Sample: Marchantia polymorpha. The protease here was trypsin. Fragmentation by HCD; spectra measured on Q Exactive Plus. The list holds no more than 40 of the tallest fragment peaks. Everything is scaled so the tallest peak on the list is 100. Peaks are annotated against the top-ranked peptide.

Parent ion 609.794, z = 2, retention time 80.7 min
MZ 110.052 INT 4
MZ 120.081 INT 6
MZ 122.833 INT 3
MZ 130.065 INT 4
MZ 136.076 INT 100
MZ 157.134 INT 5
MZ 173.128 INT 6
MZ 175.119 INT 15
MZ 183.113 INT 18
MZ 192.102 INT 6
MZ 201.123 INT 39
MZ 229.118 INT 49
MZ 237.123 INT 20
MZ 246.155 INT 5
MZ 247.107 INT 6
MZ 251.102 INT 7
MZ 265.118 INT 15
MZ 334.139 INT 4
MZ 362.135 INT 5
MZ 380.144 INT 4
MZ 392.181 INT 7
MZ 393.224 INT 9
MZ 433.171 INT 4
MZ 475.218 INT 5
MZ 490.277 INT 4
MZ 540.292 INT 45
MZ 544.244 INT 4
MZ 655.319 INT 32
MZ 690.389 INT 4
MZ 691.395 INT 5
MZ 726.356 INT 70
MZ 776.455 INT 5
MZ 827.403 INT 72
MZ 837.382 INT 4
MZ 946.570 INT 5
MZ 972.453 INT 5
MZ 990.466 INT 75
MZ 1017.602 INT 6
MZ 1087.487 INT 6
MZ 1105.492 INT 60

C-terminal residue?
Arginine, written R.

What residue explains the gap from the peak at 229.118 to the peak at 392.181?
Subtraction gives 163.063, which matches the residue mass of tyrosine (Y) (163.063).

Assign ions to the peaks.
m/z 175.119: y(1)
m/z 246.155: y(2)
m/z 393.224: y(3)
m/z 540.292: y(4)
m/z 655.319: y(5)
m/z 726.356: y(6)
m/z 827.403: y(7)
m/z 990.466: y(8)
m/z 1105.492: y(9)
m/z 229.118: b(2)
m/z 392.181: b(3)
m/z 972.453: y(8)-H2O
m/z 1087.487: y(9)-H2O
m/z 544.244: y(9)-H2O 2+
m/z 475.218: b(4)-H2O
m/z 201.123: a(2)
m/z 237.123: int. YT-CO
m/z 247.107: int. YT-H2O
m/z 265.118: int. YT
m/z 334.139: int. ADF
m/z 362.135: int. DYT-H2O
m/z 380.144: int. DYT
m/z 120.081: imm. F
m/z 136.076: imm. Y

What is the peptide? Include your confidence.
1. IDYTADFFAR (99%)

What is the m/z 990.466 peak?
The peak at m/z 990.466 is y(8): the last 8 residues (YTADFFAR), charge 1+.

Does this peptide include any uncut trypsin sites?
The peptide contains none.